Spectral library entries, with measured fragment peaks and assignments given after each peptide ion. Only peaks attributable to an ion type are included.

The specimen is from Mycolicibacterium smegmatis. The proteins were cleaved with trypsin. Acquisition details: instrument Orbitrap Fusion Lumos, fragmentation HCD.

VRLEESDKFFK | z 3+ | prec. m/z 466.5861
[129.102,100%] "y1-H2O" / [130.086,40%] "y1-NH3" / [147.112,53%] "y1" / [239.149,31%] "b2-NH3"
[256.176,24%] "b2" / [276.661,20%] "y4-NH3++" / [285.175,13%] "y4++" / [294.180,23%] "y2"
[305.169,10%] "b5-H2O++" / [369.258,11%] "b3" / [386.204,29%] "y6++" / [441.248,34%] "y3"
[460.581,30%] "p-H2O+++" / [498.302,81%] "b4" / [543.781,40%] "b9-H2O++" / [552.786,34%] "b9++"
[569.343,17%] "y4" / [626.319,19%] "b10++" / [627.342,61%] "b5" / [684.370,17%] "y5"
[714.378,15%] "b6" / [771.402,21%] "y6" / [811.395,9%] "b7-H2O" / [829.401,60%] "b7"
[882.438,7%] "y7-H2O" / [957.493,15%] "b8"
Confidence: 0.99

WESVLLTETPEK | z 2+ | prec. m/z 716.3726
[129.102,100%] "y1-H2O" / [130.086,18%] "y1-NH3" / [147.112,26%] "y1" / [159.091,55%] "imm W"
[288.133,33%] "a2" / [316.128,53%] "b2" / [373.207,55%] "y3" / [385.149,23%] "b3-H2O"
[403.160,21%] "b3" / [474.254,27%] "y4" / [704.343,52%] "y6" / [817.427,53%] "y7"
[930.511,53%] "y8" / [1029.577,15%] "y9" / [1098.596,8%] "y10-H2O" / [1116.609,64%] "y10"
[1227.642,9%] "y11-H2O" / [1245.649,12%] "y11"
Confidence: 0.99

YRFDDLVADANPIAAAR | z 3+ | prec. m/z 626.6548
[171.112,8%] "int. VA" / [175.118,11%] "y1" / [183.148,6%] "int. PI-CO" / [187.071,8%] "int. AD"
[211.143,5%] "int. PI" / [299.686,36%] "y6++" / [388.229,18%] "y4" / [441.228,6%] "y9-NH3++"
[455.224,9%] "b7++" / [501.312,11%] "y5" / [548.258,5%] "b9++" / [598.365,100%] "y6"
[697.292,23%] "b5" / [712.405,24%] "y7" / [783.444,13%] "y8" / [810.374,63%] "b6"
[881.442,13%] "y9-NH3" / [898.470,10%] "y9" / [909.441,35%] "b7" / [969.510,8%] "y10"
[980.482,7%] "b8" / [1095.505,19%] "b9" / [1166.537,9%] "b10" / [1280.586,9%] "b11"
Confidence: 0.99